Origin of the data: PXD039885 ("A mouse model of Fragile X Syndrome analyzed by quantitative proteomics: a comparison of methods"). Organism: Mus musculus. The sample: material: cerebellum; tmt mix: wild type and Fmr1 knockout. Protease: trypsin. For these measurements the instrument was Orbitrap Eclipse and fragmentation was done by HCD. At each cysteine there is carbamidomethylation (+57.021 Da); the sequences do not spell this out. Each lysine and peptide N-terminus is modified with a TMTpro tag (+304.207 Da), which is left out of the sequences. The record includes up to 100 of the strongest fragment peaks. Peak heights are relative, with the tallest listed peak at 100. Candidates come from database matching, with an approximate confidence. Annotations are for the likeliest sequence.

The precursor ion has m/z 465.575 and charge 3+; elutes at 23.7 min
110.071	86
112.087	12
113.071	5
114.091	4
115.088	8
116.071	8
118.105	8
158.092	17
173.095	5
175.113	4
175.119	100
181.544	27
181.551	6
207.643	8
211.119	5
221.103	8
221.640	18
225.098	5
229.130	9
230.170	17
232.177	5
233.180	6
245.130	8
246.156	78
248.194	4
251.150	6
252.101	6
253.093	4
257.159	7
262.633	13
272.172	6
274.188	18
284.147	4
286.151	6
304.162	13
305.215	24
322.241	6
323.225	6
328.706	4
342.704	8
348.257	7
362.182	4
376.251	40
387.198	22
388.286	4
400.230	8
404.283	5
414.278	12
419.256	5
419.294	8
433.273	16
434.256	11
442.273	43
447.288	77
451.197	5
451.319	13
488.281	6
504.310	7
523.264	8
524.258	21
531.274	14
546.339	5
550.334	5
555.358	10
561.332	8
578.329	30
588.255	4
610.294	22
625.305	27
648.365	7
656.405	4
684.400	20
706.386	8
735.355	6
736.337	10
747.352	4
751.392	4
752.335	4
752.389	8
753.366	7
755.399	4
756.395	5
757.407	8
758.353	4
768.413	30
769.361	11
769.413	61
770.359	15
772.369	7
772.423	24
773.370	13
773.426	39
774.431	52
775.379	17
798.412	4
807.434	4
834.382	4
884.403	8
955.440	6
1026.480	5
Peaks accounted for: y1 +R = 175.12, y4 +NSF = 523.26, y5 +S = 610.29, y6 +H = 747.35, y7 +S = 834.38, b1 +Q = 433.27, b2 +A = 504.31, b3 +G = 561.33, b4 +S = 648.37, y1-17 = 158.09, immonium H = 110.07, immonium R-17 = 112.09, intact tag = 305.22
First choice: QAGSHSNSFR
Confidence in the match: near certain, 99%
Runners-up: -
Modifications: only the fixed ones
Calculated monoisotopic mass: 1393.7023 Da
Explained intensity: 22%
Bonds covered: 7 of 9
Source protein: Receptor-type tyrosine-protein phosphatase alpha (Ptpra, P18052)
Protein's organism: Mus musculus
Observed mass: 1393.703 Da